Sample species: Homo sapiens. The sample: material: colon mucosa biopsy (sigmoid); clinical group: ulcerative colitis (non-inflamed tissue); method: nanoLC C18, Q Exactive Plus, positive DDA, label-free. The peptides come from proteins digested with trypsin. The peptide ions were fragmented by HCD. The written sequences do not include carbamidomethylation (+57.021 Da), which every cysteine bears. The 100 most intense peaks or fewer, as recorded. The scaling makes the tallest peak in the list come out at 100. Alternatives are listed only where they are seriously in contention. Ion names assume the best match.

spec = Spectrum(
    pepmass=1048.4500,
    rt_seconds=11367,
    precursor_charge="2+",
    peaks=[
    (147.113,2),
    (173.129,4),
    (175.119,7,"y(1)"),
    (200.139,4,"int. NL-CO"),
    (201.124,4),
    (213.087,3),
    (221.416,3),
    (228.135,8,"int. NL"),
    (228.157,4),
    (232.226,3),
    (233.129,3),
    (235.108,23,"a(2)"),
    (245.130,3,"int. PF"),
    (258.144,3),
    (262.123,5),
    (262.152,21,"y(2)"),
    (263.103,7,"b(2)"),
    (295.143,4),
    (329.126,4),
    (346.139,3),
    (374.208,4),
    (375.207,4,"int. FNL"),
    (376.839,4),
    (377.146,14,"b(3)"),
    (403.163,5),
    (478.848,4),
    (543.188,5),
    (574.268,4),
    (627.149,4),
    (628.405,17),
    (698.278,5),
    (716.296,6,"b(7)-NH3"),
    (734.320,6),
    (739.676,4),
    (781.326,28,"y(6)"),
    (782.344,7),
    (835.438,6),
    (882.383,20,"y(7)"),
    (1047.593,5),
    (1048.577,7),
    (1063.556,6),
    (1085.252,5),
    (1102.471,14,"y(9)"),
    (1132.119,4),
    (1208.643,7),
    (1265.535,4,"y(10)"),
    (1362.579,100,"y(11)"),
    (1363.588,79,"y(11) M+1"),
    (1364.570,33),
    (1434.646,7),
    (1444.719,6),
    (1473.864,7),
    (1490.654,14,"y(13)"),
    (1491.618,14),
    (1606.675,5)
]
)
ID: DFNLDGAPYGYTPFCDSR at M+1 90%
Modifications: only the fixed ones; Formula: C93H127N23O31S; Explained intensity: 61%; Protein match: UDP-glucose:glycoprotein glucosyltransferase 1 (UGGT1, Q9NYU2); Protein positions: 1372-1389; Observed mass: 2094.885 Da (M+1 peak); Order not fixed by the main ion series: D1-F2, L4-D5, G6-A7, G10-Y11, P13-D16